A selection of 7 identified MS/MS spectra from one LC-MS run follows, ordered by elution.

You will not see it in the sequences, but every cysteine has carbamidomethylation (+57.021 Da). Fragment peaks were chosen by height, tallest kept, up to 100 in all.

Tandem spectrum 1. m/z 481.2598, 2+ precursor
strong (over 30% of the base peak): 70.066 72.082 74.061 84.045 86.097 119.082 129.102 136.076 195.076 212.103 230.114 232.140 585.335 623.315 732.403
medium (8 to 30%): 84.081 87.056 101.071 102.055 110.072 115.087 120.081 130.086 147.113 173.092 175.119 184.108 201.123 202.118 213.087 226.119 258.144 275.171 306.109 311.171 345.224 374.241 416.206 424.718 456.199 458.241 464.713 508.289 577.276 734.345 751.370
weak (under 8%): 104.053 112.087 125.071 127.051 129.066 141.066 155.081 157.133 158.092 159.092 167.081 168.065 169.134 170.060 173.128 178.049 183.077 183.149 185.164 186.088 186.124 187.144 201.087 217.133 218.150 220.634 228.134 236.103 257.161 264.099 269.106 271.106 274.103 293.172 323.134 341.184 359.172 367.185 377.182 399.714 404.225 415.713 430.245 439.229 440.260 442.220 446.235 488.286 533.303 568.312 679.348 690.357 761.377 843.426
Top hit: TQFPNVQK
Est. probability: 99%
Chemical formula: C43H68N12O13; From protein: Pectinacetylesterase (MXAN_5485, Q1D145); Position in protein: 187-194; Taxon: Myxococcus xanthus
Assigned peaks: 70.066 [immonium P]; 72.082 [immonium V]; 74.061 [a1]; 84.045 [immonium Q-NH3]; 84.081 [immonium K-NH3]; 87.056 [immonium N]; 101.071 [immonium Q]; 120.081 [immonium F]; 129.102 [y1-H2O]; 130.086 [y1-NH3]; 147.113 [y1]; 202.118 [a2]; 212.103 [b2-H2O]; 213.087 [b2-NH3]; 230.114 [b2]; 257.161 [y2-H2O]; 258.144 [y2-NH3]; 275.171 [y2]; 293.172 [y5^2+]; 311.171 [internal-PNV]; 359.172 [b3-H2O]; 374.241 [y3]; 377.182 [b3]; 439.229 [internal-PNVQ]; 458.241 [internal-FPNV]; 488.286 [y4]; 568.312 [y5-NH3]; 585.335 [y5]; 732.403 [y6]
Apparently also in the isolation window: NPQDYLGR (2+), giving 175.119 [y1]; 232.140 [y2]; 345.224 [y3]; 508.289 [y4]; 623.315 [y5]; 751.370 [y6]

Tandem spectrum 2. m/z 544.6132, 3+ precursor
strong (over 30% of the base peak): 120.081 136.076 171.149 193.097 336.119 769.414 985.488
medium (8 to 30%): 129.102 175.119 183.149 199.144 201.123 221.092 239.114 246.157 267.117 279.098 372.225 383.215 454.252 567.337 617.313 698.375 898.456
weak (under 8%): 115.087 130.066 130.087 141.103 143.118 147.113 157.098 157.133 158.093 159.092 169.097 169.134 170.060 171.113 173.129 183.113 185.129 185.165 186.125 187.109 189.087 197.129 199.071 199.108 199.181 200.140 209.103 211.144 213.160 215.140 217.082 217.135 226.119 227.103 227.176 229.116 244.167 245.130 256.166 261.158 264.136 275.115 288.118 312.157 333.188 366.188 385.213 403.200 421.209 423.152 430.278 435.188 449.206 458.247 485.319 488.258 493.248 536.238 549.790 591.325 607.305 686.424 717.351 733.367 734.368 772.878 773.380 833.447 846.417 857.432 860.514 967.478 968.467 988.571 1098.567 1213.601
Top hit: VVGYDISEAMLAHAR
Est. probability: 99%
Chemical formula: C71H114N20O22S; From protein: SAM-dependent methyltransferase (MXAN_5681, Q1D0K4); Position in protein: 64-78; Taxon: Myxococcus xanthus
Assigned peaks: 129.102 [internal-VG-CO]; 136.076 [immonium Y]; 157.098 [internal-VG]; 157.133 [internal-LA-CO]; 158.093 [y1-NH3]; 171.149 [a2]; 173.129 [internal-IS-CO]; 175.119 [y1]; 183.113 [internal-IS-H2O]; 185.129 [internal-LA]; 189.087 [internal-SE-CO]; 193.097 [internal-GY-CO]; 199.071 [internal-SE-H2O]; 199.144 [b2]; 201.123 [internal-IS]; 209.103 [internal-AH]; 217.082 [internal-SE]; 221.092 [internal-GY]; 229.116 [internal-DI]; 245.130 [internal-ML]; 246.157 [y2]; 256.166 [b3]; 279.098 [internal-YD]; 288.118 [internal-SEA]; 336.119 [internal-GYD]; 366.188 [y3-NH3]; 383.215 [y3]; 385.213 [y7^2+]; 435.188 [internal-VGYD]; 449.206 [internal-GYDI]; 454.252 [y4]; 493.248 [y9^2+]; 549.790 [y10^2+]; 567.337 [y5]; 607.305 [y11^2+]; 698.375 [y6]; 717.351 [y13^2+]; 734.368 [b7]; 769.414 [y7]; 898.456 [y8]; 967.478 [y9-H2O]; 968.467 [y9-NH3]; 985.488 [y9]; 1098.567 [y10]; 1213.601 [y11]

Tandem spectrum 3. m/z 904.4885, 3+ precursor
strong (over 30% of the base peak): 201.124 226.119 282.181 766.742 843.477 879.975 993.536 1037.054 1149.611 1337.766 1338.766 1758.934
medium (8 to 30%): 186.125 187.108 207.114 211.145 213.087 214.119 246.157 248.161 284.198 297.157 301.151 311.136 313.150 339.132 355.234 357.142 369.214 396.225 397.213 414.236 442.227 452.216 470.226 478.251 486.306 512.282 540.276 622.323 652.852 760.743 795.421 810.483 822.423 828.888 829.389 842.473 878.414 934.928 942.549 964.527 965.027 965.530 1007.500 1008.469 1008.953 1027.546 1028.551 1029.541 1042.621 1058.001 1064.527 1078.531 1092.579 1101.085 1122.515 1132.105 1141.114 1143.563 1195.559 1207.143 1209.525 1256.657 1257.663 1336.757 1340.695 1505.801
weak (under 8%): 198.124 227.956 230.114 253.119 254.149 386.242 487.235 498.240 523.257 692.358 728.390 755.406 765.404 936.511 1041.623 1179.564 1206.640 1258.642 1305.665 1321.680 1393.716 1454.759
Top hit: LSVNPQSGGLPGVLATRPGDFGLTETK
Est. probability: 99%
Chemical formula: C119H195N33O39
Assigned peaks: 201.124 [b2]; 248.161 [y2]; 254.149 [internal-PGV]; 282.181 [b3-H2O]; 284.198 [internal-VLA]; 301.151 [internal-SVN]; 313.150 [internal-PQS]; 386.242 [a4]; 396.225 [b4-H2O]; 397.213 [b4-NH3]; 414.236 [b4]; 478.251 [y4]; 540.276 [internal-PQSGGL]; 622.323 [b6-NH3]; 795.421 [y7]; 879.975 [y17^2+]; 936.511 [y18^2+]; 965.027 [y19^2+]; 965.530 [y19^2+ 13C]; 993.536 [y20^2+]; 1037.054 [y21^2+]; 1064.527 [y10]; 1092.579 [y22-NH3^2+]; 1101.085 [y22^2+]; 1149.611 [y23^2+]; 1206.640 [b13]; 1321.680 [y12]; 1505.801 [y14]; 1758.934 [y17]

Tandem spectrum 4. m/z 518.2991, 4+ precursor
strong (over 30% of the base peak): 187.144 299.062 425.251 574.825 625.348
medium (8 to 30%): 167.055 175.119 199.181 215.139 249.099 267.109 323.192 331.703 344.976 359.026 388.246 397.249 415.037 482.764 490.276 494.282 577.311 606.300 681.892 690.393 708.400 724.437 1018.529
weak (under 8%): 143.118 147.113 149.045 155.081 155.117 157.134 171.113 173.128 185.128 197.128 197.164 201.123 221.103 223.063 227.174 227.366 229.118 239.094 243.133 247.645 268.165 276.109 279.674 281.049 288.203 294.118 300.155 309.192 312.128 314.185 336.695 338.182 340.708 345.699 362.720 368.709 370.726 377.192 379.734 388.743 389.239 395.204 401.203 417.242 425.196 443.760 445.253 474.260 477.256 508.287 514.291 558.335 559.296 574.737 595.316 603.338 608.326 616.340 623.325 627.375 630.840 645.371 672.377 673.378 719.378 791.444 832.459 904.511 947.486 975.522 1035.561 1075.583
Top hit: EHKLSLITIADLIEYRR
Est. probability: 99%
Chemical formula: C93H156N26O27; From protein: 3,4-dihydroxy-2-butanone 4-phosphate synthase (ribBA, Q1D6W6); Position in protein: 188-204; Taxon: Myxococcus xanthus
Assigned peaks: 157.134 [internal-IA-CO]; 173.128 [internal-LS-CO]; 175.119 [y1]; 185.128 [internal-IA]; 187.144 [internal-IT-CO]; 197.128 [internal-IT-H2O]; 199.181 [internal-LI-CO]; 201.123 [internal-LS]; 215.139 [internal-IT]; 227.174 [internal-LI]; 229.118 [internal-DL]; 243.133 [internal-IE]; 247.645 [y3^2+]; 249.099 [b2-H2O]; 267.109 [b2]; 300.155 [internal-IAD]; 345.699 [b6-H2O^2+]; 368.709 [y5^2+]; 377.192 [b3-H2O]; 395.204 [b3]; 401.203 [internal-TIAD]; 425.251 [y6^2+]; 477.256 [y3-NH3]; 482.764 [y7^2+]; 490.276 [b4-H2O]; 494.282 [y3]; 508.287 [b4]; 574.825 [y9^2+]; 577.311 [b5-H2O]; 595.316 [b5]; 606.300 [y4-NH3]; 616.340 [y10-H2O^2+]; 623.325 [y4]; 625.348 [y10^2+]; 673.378 [y11-NH3^2+]; 681.892 [y11^2+]; 690.393 [b6-H2O]; 708.400 [b6]; 719.378 [y5-NH3]; 724.437 [b13^2+]; 832.459 [y6-NH3]; 947.486 [y7-NH3]; 1018.529 [y8-NH3]; 1035.561 [y8]

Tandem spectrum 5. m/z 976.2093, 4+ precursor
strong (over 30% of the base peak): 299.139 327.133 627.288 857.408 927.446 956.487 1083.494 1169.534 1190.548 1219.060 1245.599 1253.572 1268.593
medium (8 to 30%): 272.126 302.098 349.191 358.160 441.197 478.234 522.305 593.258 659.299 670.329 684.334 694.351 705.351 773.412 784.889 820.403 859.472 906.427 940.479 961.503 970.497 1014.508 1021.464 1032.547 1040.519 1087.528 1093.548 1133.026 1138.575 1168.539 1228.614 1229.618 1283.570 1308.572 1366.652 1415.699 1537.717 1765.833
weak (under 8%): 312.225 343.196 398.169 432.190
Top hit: YYAEKGPSLEDIVGDVGDDIEVTKEETENIDEMAK
Est. probability: 90%
Chemical formula: C167H261N39O66S; From protein: Type IV pilus assembly ATPase PilB (pilB, Q1D098); Position in protein: 138-172; Taxon: Myxococcus xanthus
Assigned peaks: 272.126 [internal-VGD]; 299.139 [a2]; 327.133 [b2]; 349.191 [y3]; 358.160 [internal-LED]; 398.169 [b3]; 478.234 [y4]; 593.258 [y5]; 627.288 [b11^2+]; 820.403 [y7]; 1083.494 [y19^2+]; 1133.026 [y20^2+]; 1190.548 [y21^2+]; 1219.060 [y22^2+]; 1253.572 [b11]; 1268.593 [y23^2+]; 1308.572 [y11]; 1366.652 [b12]; 1537.717 [y13]; 1765.833 [y15]

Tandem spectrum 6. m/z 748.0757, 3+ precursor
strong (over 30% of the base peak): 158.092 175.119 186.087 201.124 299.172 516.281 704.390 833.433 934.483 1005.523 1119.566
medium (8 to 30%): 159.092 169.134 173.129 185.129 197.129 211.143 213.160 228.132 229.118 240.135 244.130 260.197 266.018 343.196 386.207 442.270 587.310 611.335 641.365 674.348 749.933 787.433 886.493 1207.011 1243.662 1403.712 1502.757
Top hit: NAIVSGVVVGNINATESVELTR
Est. probability: 99%
Chemical formula: C95H164N28O34; From protein: Bactofilin BacP (bacP, Q1D3H2); Position in protein: 66-87; Taxon: Myxococcus xanthus
Assigned peaks: 158.092 [a2]; 175.119 [y1]; 185.129 [internal-AI]; 186.087 [b2]; 201.124 [internal-VE-CO]; 213.160 [internal-IV]; 228.132 [internal-NI]; 229.118 [internal-VE]; 244.130 [internal-VSG]; 299.172 [b3]; 343.196 [internal-VSGV]; 641.365 [b7]; 704.390 [y6]; 833.433 [y7]; 934.483 [y8]; 1005.523 [y9]; 1119.566 [y10]; 1403.712 [y13]; 1502.757 [y14]

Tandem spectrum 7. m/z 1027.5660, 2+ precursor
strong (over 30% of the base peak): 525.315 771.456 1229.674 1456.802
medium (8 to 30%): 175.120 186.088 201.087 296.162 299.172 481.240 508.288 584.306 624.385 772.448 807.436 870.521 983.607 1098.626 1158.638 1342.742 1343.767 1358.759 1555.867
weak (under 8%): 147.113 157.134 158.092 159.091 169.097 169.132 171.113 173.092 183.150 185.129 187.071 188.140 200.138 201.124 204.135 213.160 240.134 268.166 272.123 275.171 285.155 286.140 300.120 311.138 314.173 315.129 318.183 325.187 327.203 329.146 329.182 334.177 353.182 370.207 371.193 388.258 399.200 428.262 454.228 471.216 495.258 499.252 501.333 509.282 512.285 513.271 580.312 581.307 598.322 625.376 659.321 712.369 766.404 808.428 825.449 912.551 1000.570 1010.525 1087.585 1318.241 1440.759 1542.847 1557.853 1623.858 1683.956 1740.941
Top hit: EALGQVNLMDLVFVPGPVR
Est. probability: 90%
Chemical formula: C93H152N24O26S; From protein: DNA-binding protein (MXAN_6796, Q1CXG0); Position in protein: 127-145; Taxon: Myxococcus xanthus
Assigned peaks: 157.134 [internal-AL-CO]; 158.092 [y1-NH3]; 171.113 [internal-LG]; 173.092 [a2]; 175.120 [y1]; 185.129 [internal-AL]; 186.088 [internal-GQ]; 201.087 [b2]; 213.160 [internal-LV]; 285.155 [internal-GQV]; 296.162 [b3-H2O]; 299.172 [internal-LGQ]; 314.173 [b3]; 327.203 [internal-VNL]; 353.182 [b4-H2O]; 370.207 [internal-ALGQ]; 371.193 [b4]; 399.200 [internal-GQVN]; 428.262 [y4]; 481.240 [b5-H2O]; 499.252 [b5]; 508.288 [y5-NH3]; 525.315 [y5]; 580.312 [b6-H2O]; 598.322 [b6]; 624.385 [y6]; 712.369 [b7]; 771.456 [y7]; 807.436 [b8-H2O]; 808.428 [b8-NH3]; 825.449 [b8]; 870.521 [y8]; 983.607 [y9]; 1098.626 [y10]; 1229.674 [y11]; 1456.802 [y13]; 1555.867 [y14]; 1740.941 [y16]

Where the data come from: Sample: Myxococcus xanthus DK 1622. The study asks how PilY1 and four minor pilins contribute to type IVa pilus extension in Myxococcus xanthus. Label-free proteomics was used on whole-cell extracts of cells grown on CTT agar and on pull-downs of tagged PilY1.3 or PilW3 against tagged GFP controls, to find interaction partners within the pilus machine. Recorded for this sample: strain: DK1622 derivative. Proteins were proteolysed with trypsin. Data were collected on Q Exactive.